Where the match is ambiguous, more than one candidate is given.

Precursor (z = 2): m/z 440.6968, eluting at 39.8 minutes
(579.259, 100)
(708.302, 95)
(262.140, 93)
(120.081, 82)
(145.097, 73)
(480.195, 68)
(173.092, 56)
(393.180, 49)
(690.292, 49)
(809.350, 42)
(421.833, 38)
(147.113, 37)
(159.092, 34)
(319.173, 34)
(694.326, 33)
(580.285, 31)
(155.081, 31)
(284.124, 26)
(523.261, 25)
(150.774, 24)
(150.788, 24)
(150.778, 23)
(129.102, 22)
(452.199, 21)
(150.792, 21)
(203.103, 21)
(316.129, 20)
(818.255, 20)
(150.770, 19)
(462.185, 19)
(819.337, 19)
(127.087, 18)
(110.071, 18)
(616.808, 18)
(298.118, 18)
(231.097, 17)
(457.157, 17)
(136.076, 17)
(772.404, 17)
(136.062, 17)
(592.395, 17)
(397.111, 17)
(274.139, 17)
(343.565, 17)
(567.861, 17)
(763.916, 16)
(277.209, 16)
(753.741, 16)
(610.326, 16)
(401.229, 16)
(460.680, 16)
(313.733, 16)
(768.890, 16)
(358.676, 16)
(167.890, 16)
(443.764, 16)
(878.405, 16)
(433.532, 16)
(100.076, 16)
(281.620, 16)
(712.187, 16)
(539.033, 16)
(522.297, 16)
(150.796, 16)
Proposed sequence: ATEWMDK
Est. probability: 99%
Not ruled out: nothing close
PTMs: none; Formula: C38H57N9O13S; Backbone bonds with an ion: 6 of 6; Organism: Chlamydomonas reinhardtii; Observed mass: 879.379 Da; Residues whose order the peaks leave open: none
Interpreted peaks: 129.102 y1-H2O, 145.097 a2, 147.113 y1, 155.081 b2-H2O, 159.092 Imm-W, 173.092 b2, 203.103 TE-CO internal, 231.097 TE internal, 262.140 y2, 274.139 a3, 281.620 y4-NH3++, 284.124 b3-H2O, 298.118 EW-H2O internal, 316.129 EW internal, 393.180 y3, 579.259 y4, 690.292 y5-H2O, 708.302 y5, 809.350 y6

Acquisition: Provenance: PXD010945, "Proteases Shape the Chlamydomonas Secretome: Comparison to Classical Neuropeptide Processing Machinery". Species of origin: Chlamydomonas reinhardtii. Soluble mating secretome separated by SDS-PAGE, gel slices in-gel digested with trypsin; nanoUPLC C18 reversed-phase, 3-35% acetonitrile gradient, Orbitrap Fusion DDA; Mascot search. Sample details: material: soluble secretome of mating gametes; extract: SDS-PAGE gel slice, tryptic digest. Enzyme used for proteolysis: trypsin. The peptides were measured on Orbitrap Fusion.